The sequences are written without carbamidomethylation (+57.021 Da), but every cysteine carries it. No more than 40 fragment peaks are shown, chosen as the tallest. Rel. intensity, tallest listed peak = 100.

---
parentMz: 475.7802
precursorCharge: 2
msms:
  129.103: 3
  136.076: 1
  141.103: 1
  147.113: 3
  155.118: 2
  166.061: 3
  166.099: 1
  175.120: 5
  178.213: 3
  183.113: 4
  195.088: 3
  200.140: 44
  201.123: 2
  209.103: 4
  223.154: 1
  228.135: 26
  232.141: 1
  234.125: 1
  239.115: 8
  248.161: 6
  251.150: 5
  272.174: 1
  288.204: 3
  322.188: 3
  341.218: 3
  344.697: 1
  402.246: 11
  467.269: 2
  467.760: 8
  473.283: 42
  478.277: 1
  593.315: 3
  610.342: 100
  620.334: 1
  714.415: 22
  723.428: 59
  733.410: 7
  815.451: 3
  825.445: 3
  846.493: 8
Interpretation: NIIHAAVGR [near certain, 99%]
Calculated monoisotopic mass: 949.5457 Da
Error: +0.1 ppm
Intensity explained: 76%
Observed mass: 949.546 Da
Order not shown by the fragments: N1-I2, A6-V7
Interpreted peaks:
  175.12 y1
  200.14 a2
  209.10 internal-HA
  223.15 internal-IH-CO
  228.14 b2
  232.14 y2
  251.15 internal-IH
  322.19 internal-IHA
  341.22 b3
  402.25 y4
  467.27 parent-NH3(2+)
  473.28 y5
  478.28 b4
  593.32 y6-NH3
  610.34 y6
  723.43 y7

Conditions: Species in the dataset: Spodoptera frugiperda and Trichoplusia ni. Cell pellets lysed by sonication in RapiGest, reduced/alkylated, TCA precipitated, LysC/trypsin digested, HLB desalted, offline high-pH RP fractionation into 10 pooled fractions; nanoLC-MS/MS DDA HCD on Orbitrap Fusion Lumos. Sample details: strain: High Five; material: cells; extract: tryptic peptides, high pH reversed-phase prefractionated; method: MaxQuant Andromeda peak list, HCD FTMS. The peptides come from proteins digested with trypsin. Note that fragments of known charge are reported as if singly charged.